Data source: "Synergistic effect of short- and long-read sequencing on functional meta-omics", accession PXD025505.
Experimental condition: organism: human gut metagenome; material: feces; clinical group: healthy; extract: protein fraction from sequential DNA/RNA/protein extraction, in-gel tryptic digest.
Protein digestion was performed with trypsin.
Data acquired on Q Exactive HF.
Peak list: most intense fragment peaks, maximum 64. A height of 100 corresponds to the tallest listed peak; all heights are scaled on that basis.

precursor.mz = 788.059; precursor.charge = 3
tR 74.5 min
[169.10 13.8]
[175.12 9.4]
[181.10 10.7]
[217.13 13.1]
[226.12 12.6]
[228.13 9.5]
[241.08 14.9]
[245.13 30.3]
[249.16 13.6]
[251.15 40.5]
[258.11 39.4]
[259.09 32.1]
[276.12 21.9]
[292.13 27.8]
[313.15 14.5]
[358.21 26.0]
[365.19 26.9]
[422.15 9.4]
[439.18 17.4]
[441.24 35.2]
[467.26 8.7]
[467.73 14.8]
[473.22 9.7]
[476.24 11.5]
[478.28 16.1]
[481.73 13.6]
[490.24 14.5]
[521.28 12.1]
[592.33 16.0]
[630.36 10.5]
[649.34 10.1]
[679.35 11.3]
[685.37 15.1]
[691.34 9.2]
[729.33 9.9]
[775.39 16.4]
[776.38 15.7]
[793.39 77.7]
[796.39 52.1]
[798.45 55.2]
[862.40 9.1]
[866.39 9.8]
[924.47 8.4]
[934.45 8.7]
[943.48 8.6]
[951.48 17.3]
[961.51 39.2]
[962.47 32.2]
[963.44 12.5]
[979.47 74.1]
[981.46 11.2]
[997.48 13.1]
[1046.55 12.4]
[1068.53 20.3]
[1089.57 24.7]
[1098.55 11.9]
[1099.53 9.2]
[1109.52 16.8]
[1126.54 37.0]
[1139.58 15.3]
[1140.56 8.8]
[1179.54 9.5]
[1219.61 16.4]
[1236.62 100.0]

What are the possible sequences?
LHNLNSNWFPAGSKPFIYQE
Confidence: confident

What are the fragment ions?
1236.62 -> y11; 793.39 -> b7; 979.47 -> b8; 796.39 -> y6; 251.15 -> b2; 258.11 -> y2-H2O; 1126.54 -> b9; 441.24 -> internal-PAGSK; 259.09 -> y2-NH3; 245.13 -> internal-FP; 292.13 -> internal-YQ; 365.19 -> b3; 358.21 -> internal-PFI; 276.12 -> y2; 1068.53 -> y9; 439.18 -> y3; 951.48 -> a8; 1109.52 -> b9-NH3; 1219.61 -> y11-NH3; 775.39 -> b7-H2O; 478.28 -> b4; 1139.58 -> y10; 490.24 -> b8^2; 313.15 -> internal-PAGS; 169.10 -> internal-PA; 481.73 -> b8-NH3^2; 217.13 -> internal-FP-CO; 226.12 -> internal-PAG; 521.28 -> internal-PFIY; 1098.55 -> a9; 679.35 -> b6; 228.13 -> internal-NL; 422.15 -> y3-NH3

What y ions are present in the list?
y2, y3, y6, y9, y10 and y11.